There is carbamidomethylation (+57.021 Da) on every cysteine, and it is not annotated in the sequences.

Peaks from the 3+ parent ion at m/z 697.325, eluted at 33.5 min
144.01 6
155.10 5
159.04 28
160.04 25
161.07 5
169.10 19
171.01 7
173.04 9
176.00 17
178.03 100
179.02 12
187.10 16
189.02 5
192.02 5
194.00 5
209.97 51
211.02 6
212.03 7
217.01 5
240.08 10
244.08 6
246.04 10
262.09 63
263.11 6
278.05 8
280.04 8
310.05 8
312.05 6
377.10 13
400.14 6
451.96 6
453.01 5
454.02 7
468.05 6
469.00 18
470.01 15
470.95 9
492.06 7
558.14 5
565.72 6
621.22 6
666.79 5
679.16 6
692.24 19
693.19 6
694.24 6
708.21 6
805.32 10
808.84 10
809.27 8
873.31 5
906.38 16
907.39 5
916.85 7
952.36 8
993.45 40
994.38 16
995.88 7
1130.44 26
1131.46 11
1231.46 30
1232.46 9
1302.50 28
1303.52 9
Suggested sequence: VSASENSLATHSTLAEDDSR
ID confidence: 99%
Alternative assignments: none in contention
Modified residues: none | Molecular formula: C83H136N26O37 | Calculated mass: 2088.9560 Da | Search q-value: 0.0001 | Precursor neutral mass: 2088.953 Da | Order taken from the database: N6-S7, S19-R20
Peaks accounted for: [(159.04, "a2"), (169.10, "b2-H2O"), (173.04, "b4++"), (187.10, "b2"), (189.02, "y3++"), (240.08, "b3-H2O"), (244.08, "y2-H2O"), (262.09, "y2"), (377.10, "y3"), (492.06, "y4"), (565.72, "y10++"), (621.22, "y5"), (692.24, "y6"), (693.19, "y6 13C"), (708.21, "y13++"), (805.32, "y7"), (808.84, "y15++"), (873.31, "y16++"), (906.38, "y8"), (907.39, "y8 13C"), (916.85, "y17++"), (952.36, "y18++"), (993.45, "y9"), (994.38, "y9 13C"), (995.88, "y19++"), (1130.44, "y10"), (1131.46, "y10 13C"), (1231.46, "y11"), (1232.46, "y11 13C"), (1302.50, "y12"), (1303.52, "y12 13C")]

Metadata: Enzymatic digestion was performed using trypsin. Fragmented using HCD. Fragments were measured at unit resolution, so match them within 0.5 m/z.